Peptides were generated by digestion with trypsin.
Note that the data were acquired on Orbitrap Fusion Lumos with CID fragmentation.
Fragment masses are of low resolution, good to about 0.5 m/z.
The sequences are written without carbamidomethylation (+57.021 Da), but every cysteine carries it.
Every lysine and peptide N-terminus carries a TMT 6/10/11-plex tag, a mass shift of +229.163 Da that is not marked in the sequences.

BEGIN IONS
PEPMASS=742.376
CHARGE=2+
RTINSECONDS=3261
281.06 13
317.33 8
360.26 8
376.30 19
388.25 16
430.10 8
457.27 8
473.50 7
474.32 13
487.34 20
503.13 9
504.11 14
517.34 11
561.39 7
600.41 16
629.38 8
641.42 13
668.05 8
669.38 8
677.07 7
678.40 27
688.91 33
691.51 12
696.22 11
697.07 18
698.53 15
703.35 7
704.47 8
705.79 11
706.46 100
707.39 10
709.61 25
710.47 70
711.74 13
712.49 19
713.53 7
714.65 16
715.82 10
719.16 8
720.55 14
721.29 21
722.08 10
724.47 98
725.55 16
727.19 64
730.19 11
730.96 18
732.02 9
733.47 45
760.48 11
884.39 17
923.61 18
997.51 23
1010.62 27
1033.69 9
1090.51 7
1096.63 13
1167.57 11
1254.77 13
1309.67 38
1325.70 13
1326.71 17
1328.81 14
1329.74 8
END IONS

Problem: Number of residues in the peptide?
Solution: The peptide has 11 residues.

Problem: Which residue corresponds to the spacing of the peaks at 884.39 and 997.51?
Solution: Peak-to-peak difference 113.12; matches leucine or isoleucine (L/I), residue mass 113.08.

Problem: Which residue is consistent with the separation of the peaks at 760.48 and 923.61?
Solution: Gap: 163.13 | Match: tyrosine (Y) | Residue mass: 163.06

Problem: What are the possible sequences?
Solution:
1) SAVLCYSPSDR: 0.99

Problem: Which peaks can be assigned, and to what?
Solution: 474.32 -> y4; 561.39 -> y5 +S; 724.47 -> y6 +Y; 884.39 -> y7 +C; 997.51 -> y8 +L; 1096.63 -> y9 +V; 1167.57 -> y10 +A; 317.33 -> b1 +S; 388.25 -> b2 +A; 487.34 -> b3 +V; 600.41 -> b4 +L; 760.48 -> b5 +C; 923.61 -> b6 +Y; 1010.62 -> b7 +S; 1309.67 -> b10 +PSD; 457.27 -> y4-NH3; 1090.51 -> b8-NH3; 360.26 -> a2; 733.47 -> parent-H2O^2; 725.55 -> y6 13C